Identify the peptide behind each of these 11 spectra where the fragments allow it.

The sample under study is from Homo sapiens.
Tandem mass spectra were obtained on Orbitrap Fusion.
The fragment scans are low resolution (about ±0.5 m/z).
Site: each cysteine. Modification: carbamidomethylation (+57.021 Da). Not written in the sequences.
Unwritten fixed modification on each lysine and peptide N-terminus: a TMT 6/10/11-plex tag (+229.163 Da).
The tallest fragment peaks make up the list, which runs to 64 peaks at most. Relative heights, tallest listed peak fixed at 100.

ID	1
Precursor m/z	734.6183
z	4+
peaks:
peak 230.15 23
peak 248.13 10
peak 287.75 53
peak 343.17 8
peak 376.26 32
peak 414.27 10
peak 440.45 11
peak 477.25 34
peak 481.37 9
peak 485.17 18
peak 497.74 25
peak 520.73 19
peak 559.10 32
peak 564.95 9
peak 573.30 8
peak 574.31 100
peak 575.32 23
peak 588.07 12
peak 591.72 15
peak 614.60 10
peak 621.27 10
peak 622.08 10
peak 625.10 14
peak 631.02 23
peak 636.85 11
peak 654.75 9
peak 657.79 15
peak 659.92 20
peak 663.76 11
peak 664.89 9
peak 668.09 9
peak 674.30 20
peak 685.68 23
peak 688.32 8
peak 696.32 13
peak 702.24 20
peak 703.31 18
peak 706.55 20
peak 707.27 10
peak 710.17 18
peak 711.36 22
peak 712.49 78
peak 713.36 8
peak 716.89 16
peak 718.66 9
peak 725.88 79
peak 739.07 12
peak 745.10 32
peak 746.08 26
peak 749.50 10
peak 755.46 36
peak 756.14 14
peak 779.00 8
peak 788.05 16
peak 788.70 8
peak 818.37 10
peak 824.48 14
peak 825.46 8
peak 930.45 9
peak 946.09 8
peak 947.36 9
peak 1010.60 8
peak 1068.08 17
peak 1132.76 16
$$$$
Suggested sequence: IAAPELHKGDSDS[Phospho]EEDEPTK
Estimated confidence: medium, 75%
Competing matches: IAAPELHKGDS[Phospho]DSEEDEPTK [very low, 25%]
The doubt is over which residue is modified.
Taxon: Homo sapiens
Peak labels (top candidate): y3++ at 287.75, b1 at 343.17, y1 at 376.26, b2 at 414.27, y2 at 477.25, b7++ at 481.37, y8-H3PO4++ at 573.30, y3 at 574.31, y3 13C at 575.32, b8++ at 659.92, y10-H3PO4++ or b15-H3PO4+++ at 674.30, b9++ at 688.32, y4 at 703.31, parent-H3PO4++++ at 710.17, b5 at 711.36, b16-H3PO4+++ at 712.49, b16+++ at 745.10, b17-H3PO4+++ at 755.46, y5 at 818.37, b6 at 824.48, b6 13C at 825.46, b13++ or y6-NH3 at 930.45, b14-H3PO4++ at 946.09, y6 at 947.36, b15-H3PO4++ at 1010.60, b16-H3PO4++ at 1068.08, b17-H3PO4++ at 1132.76

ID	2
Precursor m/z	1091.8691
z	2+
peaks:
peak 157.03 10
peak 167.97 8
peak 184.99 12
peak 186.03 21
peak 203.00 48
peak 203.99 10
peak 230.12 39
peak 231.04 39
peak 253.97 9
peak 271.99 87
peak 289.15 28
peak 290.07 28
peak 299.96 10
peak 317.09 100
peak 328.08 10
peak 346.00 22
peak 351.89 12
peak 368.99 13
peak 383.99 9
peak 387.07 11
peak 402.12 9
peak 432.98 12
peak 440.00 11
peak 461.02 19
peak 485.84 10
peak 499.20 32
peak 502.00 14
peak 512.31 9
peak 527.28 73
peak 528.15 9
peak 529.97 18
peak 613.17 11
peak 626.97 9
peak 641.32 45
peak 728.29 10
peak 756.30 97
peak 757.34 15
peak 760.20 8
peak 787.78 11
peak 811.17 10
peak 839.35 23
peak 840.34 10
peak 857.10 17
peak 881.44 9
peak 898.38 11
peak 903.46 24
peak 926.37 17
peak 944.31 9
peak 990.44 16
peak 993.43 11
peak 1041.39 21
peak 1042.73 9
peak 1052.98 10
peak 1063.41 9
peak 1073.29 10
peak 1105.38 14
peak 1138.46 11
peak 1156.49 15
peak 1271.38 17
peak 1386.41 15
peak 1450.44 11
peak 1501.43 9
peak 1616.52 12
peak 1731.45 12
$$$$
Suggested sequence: SPLNDM[Oxidation]SDDDDDDDSS[Phospho]D
Estimated confidence: fairly high, 90%
Competing matches: SPLNDM[Oxidation]SDDDDDDDS[Phospho]SD [very low, 10%]
The doubt is over which residue is modified.
Chemical formula: C76[13C]4H121N19[15N]O47PS
Calculated monoisotopic mass: 2181.7256 Da
Backbone bonds with an ion: 8 of 16
Taxon: Homo sapiens
Peak labels (top candidate): y2-H3PO4 at 203.00, a1 at 289.15, y3-H3PO4 at 290.07, b1 at 317.09, a3 at 499.20, b3 at 527.28, b3 13C at 528.15, b4 at 641.32, a5 at 728.29, b5 at 756.30, b5 13C at 757.34, b6 at 903.46, b7 at 990.44, b8 at 1105.38, b11 at 1450.44

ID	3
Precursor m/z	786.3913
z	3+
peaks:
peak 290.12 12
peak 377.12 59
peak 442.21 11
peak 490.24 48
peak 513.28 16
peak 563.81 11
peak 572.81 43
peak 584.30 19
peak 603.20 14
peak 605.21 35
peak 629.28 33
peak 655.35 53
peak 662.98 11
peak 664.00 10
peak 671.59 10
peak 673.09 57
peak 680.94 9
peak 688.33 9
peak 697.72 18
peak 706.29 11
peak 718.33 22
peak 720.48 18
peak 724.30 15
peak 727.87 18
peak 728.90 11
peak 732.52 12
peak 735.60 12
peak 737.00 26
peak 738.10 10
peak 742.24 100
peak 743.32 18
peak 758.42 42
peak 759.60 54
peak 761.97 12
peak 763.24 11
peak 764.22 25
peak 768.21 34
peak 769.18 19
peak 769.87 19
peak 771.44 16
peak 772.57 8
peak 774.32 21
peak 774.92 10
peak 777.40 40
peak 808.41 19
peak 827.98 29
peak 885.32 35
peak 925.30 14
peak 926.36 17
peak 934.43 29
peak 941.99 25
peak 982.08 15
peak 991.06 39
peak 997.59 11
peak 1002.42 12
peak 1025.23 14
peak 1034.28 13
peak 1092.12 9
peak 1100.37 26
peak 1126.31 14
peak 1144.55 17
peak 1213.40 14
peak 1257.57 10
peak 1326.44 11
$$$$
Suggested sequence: LVAAASPSAM[Oxidation]LSQS[Phospho]LDLSDR
Estimated confidence: medium, 70%
Competing matches: LVAAASPSAM[Oxidation]LS[Phospho]QSLDLSDR [very low, 25%]
The doubt is over which residue is modified.
Taxon: Homo sapiens
Peak labels (top candidate): y2 at 290.12, y3 at 377.12, b2 at 442.21, y4 at 490.24, b3 at 513.28, b10-H2O++ at 563.81, b10++ at 572.81, b4 at 584.30, y5 at 605.21, b11++ at 629.28, b5 at 655.35, b12++ at 673.09, y11++ at 680.94, y6 at 718.33, b6-H2O at 724.30, b13-H2O++ at 727.87, b13++ at 737.00, y13++ or y14-H3PO4++ at 759.60, b14-H3PO4++ at 771.44, y14++ at 808.41, b15-H3PO4++ at 827.98, y7 at 885.32, b16++ at 934.43, b17-H3PO4++ at 941.99, b17-H2O++ at 982.08, b17++ at 991.06, b9 at 997.59, y9-H3PO4 at 1002.42, b19++ at 1092.12, y9 at 1100.37, b10 at 1144.55, y10 at 1213.40, b11 at 1257.57

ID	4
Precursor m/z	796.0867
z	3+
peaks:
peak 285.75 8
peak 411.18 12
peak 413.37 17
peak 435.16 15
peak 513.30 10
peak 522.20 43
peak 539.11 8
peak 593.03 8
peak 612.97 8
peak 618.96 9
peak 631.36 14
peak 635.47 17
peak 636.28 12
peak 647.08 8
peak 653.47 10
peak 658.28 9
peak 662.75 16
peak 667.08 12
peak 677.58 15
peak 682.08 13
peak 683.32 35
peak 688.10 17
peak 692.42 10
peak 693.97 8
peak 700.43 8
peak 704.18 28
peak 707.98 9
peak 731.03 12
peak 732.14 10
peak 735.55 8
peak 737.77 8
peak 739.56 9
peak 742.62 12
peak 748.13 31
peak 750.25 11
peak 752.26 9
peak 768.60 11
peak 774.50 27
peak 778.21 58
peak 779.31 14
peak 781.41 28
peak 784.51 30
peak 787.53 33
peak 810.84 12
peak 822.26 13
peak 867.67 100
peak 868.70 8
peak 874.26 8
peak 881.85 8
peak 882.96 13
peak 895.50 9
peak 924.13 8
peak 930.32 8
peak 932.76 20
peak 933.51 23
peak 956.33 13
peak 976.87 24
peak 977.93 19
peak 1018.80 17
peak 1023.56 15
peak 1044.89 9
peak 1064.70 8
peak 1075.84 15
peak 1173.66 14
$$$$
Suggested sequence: no confident match

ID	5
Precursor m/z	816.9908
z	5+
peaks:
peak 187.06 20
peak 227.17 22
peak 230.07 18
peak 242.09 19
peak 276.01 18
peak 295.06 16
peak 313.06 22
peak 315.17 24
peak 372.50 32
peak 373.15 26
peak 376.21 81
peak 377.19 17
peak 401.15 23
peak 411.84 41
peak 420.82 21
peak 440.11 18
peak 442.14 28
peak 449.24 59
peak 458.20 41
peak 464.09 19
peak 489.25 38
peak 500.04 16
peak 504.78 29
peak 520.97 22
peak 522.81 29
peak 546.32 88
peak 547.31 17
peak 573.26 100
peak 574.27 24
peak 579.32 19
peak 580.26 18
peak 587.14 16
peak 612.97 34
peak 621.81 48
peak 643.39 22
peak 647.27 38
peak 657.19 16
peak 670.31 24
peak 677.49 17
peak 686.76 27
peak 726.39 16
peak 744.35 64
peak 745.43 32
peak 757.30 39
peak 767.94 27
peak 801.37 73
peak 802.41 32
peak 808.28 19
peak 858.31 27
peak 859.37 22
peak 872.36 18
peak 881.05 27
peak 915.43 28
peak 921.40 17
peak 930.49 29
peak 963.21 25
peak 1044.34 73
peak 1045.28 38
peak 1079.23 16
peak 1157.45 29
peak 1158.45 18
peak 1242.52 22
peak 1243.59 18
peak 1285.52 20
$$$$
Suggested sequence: EVDPSTGELQSLQM[Oxidation]PES[Phospho]EGPSSLDPSQEGPTGLK
Estimated confidence: very low, 30%
Competing matches: EVDPSTGELQSLQM[Oxidation]PESEGPS[Phospho]SLDPSQEGPTGLK [very low, 30%]; EVDPSTGELQSLQM[Oxidation]PESEGPSS[Phospho]LDPSQEGPTGLK [very low, 30%]
The doubt is over which residue is modified.
Taxon: Homo sapiens
Peak labels (top candidate): y1 at 376.21, y1 13C at 377.19, y6++ at 401.15, b2-H2O at 440.11, b2 at 458.20, y2 at 489.25, y3 at 546.32, y3 13C at 547.31, b3 at 573.26, b3 13C at 574.27, y10++ at 621.81, y4 at 647.27, b4 at 670.31, y5-H2O at 726.39, y5 at 744.35, y5 13C at 745.43, b5 at 757.30, y6 at 801.37, y6 13C at 802.41, b6 at 858.31, b7 at 915.43, y7 at 930.49, b8 at 1044.34, b8 13C at 1045.28, b9 at 1157.45, b9 13C at 1158.45, y10 at 1242.52, y10 13C at 1243.59, b10 at 1285.52

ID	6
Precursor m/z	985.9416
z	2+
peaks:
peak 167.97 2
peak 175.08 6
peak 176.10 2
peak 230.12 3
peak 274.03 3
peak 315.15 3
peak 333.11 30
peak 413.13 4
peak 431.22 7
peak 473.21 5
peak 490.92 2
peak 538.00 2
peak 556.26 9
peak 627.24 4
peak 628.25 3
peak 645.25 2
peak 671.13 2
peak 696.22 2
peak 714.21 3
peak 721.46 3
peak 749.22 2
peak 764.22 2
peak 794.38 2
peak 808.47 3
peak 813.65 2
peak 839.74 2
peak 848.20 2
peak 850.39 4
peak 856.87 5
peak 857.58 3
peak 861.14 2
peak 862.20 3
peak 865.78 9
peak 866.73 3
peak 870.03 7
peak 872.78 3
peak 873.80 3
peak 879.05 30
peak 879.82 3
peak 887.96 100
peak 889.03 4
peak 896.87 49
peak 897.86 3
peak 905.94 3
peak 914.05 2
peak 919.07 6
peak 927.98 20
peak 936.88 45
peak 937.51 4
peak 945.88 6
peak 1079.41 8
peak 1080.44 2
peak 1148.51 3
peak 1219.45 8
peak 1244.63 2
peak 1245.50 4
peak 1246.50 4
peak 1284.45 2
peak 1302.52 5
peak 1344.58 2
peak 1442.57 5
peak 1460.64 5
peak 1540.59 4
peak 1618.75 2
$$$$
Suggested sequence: unknown

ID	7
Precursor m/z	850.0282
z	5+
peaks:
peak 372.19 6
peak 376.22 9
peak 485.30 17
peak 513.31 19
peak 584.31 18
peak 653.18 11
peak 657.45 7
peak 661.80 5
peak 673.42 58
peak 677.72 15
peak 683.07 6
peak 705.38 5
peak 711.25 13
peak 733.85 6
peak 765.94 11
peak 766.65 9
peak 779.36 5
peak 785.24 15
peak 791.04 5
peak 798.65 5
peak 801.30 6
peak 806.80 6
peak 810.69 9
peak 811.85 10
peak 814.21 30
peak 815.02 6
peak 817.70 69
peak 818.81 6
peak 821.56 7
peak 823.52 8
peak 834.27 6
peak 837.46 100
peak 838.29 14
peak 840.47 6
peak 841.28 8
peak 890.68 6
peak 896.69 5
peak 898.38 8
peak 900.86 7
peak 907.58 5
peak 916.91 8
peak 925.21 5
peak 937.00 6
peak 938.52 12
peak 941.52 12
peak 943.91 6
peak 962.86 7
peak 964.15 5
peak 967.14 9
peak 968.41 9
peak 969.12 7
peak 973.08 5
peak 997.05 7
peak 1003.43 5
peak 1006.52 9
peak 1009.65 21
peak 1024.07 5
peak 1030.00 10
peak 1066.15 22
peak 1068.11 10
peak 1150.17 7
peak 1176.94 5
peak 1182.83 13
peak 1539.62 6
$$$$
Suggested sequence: no confident match

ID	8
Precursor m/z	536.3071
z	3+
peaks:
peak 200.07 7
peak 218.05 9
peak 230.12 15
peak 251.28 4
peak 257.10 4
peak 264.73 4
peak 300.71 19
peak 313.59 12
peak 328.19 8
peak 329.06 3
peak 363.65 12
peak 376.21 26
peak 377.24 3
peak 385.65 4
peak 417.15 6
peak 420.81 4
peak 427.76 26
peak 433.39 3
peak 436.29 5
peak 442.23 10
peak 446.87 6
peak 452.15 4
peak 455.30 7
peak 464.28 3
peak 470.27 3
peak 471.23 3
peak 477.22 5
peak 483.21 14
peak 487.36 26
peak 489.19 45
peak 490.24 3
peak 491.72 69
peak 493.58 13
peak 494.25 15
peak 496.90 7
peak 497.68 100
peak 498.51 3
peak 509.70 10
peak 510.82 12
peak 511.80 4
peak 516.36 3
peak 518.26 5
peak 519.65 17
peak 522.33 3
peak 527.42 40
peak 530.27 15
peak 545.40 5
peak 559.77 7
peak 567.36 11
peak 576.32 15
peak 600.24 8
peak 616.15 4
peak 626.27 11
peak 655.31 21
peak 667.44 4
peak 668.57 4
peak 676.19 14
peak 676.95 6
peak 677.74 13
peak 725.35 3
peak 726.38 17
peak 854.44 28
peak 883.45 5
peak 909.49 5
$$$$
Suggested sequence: VRDS[Phospho]TLHLK
Estimated confidence: medium, 65%
Competing matches: VRDST[Phospho]LHLK [very low, 30%]
The doubt is over which residue is modified.
Taxon: Homo sapiens
Peak labels (top candidate): b3++ at 300.71, y3++ at 313.59, y1 at 376.21, y1 13C at 377.24, b5-H3PO4++ at 385.65, b6-H3PO4++ at 442.23, y6-H3PO4++ at 455.30, y2-H2O at 471.23, y2 at 489.19, y2 13C at 490.24, b6++ at 491.72, b7-H3PO4++ at 510.82, parent-H2O+++ at 530.27, b7++ at 559.77, b8-H3PO4++ at 567.36, b3 at 600.24, y3 at 626.27, b6-H3PO4 at 883.45, y6-H3PO4 at 909.49

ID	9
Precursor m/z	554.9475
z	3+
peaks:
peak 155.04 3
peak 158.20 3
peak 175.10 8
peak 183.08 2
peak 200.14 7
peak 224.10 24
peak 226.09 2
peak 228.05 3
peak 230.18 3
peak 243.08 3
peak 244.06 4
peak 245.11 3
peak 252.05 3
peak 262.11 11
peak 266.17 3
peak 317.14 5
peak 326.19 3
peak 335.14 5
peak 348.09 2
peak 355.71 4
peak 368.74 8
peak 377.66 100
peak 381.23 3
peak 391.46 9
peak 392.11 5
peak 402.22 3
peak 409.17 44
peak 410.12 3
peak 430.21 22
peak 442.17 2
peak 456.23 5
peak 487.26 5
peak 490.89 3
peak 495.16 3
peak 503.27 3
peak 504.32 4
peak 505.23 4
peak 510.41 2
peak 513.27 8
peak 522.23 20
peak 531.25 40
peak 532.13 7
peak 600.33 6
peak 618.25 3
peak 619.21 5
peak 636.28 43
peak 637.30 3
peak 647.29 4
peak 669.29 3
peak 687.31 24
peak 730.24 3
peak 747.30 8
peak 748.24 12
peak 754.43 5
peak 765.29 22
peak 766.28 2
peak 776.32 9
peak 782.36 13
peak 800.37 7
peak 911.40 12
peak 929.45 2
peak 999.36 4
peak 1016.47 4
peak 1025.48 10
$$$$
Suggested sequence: SLTSS[Phospho]LENIFSR
Estimated confidence: low, 60%
Competing matches: SLTS[Phospho]SLENIFSR [very low, 35%]
The doubt is over which residue is modified.
Taxon: Homo sapiens
Peak labels (top candidate): y1 at 175.10, y2-H2O at 244.06, y2 at 262.11, b1 at 317.14, y3-NH3 at 392.11, a2 at 402.22, y3 at 409.17, y3 13C at 410.12, b2 at 430.21, a3 at 503.27, y4-H2O at 504.32, b3-H2O at 513.27, y4 at 522.23, b3 at 531.25, b3 13C at 532.13, b4-H2O at 600.33, y5 at 636.28, y5 13C at 637.30, b5-H3PO4 at 687.31, y6-H2O at 747.30, y6-NH3 at 748.24, y6 at 765.29, y6 13C at 766.28, b6-H3PO4 at 800.37, b7-H3PO4 at 929.45

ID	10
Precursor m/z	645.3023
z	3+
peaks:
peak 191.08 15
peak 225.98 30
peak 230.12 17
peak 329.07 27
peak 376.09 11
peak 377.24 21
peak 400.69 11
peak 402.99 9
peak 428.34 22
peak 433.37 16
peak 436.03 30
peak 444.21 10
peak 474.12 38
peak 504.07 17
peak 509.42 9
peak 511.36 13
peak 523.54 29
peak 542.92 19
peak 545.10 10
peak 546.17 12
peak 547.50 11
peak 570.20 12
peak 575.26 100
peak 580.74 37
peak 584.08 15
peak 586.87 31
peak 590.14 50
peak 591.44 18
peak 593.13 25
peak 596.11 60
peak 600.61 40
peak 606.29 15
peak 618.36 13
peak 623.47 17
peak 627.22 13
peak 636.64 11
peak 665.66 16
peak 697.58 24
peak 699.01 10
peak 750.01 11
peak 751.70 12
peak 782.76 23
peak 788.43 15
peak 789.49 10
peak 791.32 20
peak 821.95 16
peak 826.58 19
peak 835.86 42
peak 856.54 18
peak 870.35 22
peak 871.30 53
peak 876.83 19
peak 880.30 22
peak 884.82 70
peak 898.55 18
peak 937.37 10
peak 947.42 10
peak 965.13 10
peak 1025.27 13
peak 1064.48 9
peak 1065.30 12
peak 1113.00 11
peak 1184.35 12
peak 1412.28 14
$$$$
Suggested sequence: no confident match

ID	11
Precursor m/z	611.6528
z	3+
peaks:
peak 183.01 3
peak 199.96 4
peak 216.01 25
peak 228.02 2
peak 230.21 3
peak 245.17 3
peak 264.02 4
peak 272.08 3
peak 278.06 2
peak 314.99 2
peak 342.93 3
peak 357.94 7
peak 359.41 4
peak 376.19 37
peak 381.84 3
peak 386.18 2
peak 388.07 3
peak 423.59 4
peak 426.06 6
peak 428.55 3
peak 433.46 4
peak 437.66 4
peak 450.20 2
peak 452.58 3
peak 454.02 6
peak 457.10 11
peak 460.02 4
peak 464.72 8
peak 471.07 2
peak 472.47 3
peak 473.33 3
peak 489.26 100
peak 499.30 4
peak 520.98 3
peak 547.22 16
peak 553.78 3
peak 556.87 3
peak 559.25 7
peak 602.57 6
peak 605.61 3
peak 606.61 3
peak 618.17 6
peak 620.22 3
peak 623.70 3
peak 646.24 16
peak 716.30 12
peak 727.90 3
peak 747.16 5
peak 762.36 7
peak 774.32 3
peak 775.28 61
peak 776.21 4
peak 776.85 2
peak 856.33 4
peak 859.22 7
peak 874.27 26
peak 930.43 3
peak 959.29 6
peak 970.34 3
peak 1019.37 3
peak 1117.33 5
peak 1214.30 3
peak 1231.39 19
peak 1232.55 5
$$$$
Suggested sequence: DSDVEVY[Phospho]NIIK
Estimated confidence: high, 99%
Chemical formula: C73[13C]8H132N15[15N]2O28P
Calculated monoisotopic mass: 1831.9374 Da
Backbone bonds with an ion: 8 of 10
Taxon: Homo sapiens
Peak labels: y1 at 376.19, b5++ at 388.07, b6++ at 437.66, y2 at 489.26, b3 at 547.22, b7++ at 559.25, b4 at 646.24, y4 at 716.30, b5 at 775.28, b5 13C at 776.21, b6-H2O at 856.33, b6 at 874.27, b7 at 1117.33, b8 at 1231.39, b8 13C at 1232.55